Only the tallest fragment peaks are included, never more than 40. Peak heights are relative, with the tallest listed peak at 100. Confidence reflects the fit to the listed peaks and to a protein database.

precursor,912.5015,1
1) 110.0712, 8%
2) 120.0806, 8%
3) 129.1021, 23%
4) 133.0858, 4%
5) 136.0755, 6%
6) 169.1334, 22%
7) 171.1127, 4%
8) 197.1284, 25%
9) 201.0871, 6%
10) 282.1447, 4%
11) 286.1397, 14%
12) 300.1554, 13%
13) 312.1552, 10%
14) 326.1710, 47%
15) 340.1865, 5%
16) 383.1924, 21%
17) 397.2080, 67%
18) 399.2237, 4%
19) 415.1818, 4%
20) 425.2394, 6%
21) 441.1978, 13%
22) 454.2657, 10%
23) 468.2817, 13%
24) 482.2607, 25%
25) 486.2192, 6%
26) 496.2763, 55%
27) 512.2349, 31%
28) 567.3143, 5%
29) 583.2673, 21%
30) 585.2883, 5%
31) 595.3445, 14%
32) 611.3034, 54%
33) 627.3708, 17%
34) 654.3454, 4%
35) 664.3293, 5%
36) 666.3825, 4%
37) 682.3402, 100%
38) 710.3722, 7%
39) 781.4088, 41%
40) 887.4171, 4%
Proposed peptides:
1) VADPVEAVL [80%]
2) PIDGIDAVL [15%]
Different peptides fit this precursor.
Fragment matches, assuming the first:
| m/z | ion |
|---|---|
| 171.1127 | b2 |
| 282.1447 | int(VEA-H2O) |
| 286.1397 | b3 |
| 300.1554 | int(VEA) |
| 312.1552 | int(DPV) |
| 326.1710 | int(PVE) |
| 383.1924 | b4 |
| 397.2080 | int(PVEA) |
| 399.2237 | int(VEAV) |
| 441.1978 | int(DPVE) |
| 454.2657 | a5 |
| 482.2607 | b5 |
| 496.2763 | int(PVEAV) |
| 611.3034 | b6 |
| 627.3708 | y6 |
| 654.3454 | a7 |
| 664.3293 | b7-H2O |
| 682.3402 | b7 |
| 781.4088 | b8 |

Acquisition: Sample: Homo sapiens. Keep in mind that nobody digested this sample with a protease before measuring it. Setup: Q Exactive, HCD.